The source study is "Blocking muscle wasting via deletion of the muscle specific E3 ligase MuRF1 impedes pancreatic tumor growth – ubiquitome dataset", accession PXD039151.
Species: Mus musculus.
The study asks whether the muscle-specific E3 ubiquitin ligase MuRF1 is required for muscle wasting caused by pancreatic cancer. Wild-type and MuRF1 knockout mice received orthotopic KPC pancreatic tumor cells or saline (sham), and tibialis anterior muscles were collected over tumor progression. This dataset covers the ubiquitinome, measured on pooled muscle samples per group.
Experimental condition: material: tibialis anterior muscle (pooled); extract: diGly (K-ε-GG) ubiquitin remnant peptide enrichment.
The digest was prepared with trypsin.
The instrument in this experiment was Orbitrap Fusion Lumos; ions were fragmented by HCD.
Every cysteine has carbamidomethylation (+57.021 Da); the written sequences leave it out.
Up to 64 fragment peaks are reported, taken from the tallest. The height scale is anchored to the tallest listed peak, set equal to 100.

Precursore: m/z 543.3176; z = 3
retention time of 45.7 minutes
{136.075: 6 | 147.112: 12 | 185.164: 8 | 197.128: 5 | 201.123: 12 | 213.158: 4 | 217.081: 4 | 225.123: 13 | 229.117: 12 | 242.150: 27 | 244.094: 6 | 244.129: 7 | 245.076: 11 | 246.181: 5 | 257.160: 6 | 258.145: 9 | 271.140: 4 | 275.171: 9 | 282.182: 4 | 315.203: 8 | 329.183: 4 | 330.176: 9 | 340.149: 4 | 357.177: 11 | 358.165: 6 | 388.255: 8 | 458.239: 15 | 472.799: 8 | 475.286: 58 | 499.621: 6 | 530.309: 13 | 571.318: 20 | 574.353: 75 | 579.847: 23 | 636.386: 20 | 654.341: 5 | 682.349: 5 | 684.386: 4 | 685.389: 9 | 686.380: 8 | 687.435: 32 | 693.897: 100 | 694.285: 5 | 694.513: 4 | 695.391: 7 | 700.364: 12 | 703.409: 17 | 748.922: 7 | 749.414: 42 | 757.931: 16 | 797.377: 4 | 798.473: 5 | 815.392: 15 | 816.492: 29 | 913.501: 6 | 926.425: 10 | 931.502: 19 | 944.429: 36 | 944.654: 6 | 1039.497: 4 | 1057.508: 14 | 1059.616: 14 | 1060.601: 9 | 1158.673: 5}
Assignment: LQDLVDKLQSK(gg)VK
Confidence in the match: moderate
Lower-ranked matches: LQDLVDKLQSKVK(gg) [very weak]
Protein: Myosin-1 (Myh1, Q5SX40) | Residues: 1871-1883 | Taxon: Mus musculus
Fragment matches for the leading candidate: {"y1": 147.112, "y2": 246.181, "y5": 703.409, "y6": 816.492, "y7^2+": 472.799, "y8": 1059.616, "y8^2+": 530.309, "y9": 1158.673, "y9^2+": 579.847, "y10^2+": 636.386, "y11^2+": 693.897, "y12^2+": 757.931, "b2": 242.150, "b3": 357.177, "y5-NH3": 686.380, "y12-H2O^2+": 748.922, "y12-NH3^2+": 749.414, "b2-NH3": 225.123, "b3-NH3": 340.149, "a3": 329.183, "int(LV-CO)": 185.164, "int(DL-CO)": 201.123, "int(LV)": 213.158, "int(DL)": 229.117, "int(QD)": 244.094, "int(DK)": 244.129, "int(SK(gg))": 330.176, "int(LQSK(gg))": 571.318}